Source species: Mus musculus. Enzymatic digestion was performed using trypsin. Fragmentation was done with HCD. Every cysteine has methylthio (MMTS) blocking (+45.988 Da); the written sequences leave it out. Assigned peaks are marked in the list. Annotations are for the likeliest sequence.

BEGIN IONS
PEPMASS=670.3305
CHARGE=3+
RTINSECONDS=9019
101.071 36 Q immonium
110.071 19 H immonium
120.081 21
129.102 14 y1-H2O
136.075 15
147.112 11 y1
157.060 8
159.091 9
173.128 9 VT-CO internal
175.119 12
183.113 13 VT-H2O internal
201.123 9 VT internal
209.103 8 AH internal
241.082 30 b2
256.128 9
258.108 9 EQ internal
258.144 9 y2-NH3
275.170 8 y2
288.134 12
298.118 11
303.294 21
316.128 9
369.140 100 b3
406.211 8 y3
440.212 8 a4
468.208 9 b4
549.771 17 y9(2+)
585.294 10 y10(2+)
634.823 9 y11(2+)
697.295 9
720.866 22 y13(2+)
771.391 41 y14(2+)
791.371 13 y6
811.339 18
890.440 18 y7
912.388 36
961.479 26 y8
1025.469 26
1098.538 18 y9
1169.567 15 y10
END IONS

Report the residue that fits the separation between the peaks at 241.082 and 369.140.
Observed 128.058, residue mass 128.059, matched to glutamine (Q).

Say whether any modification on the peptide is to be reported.
Yep: cyclisation to pyroglutamate on the N-terminus.

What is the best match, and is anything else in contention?
#1 (pyro)-QEQVTTAVAHAVEQQMQK	0.99

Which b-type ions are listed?
b2, b3 and b4.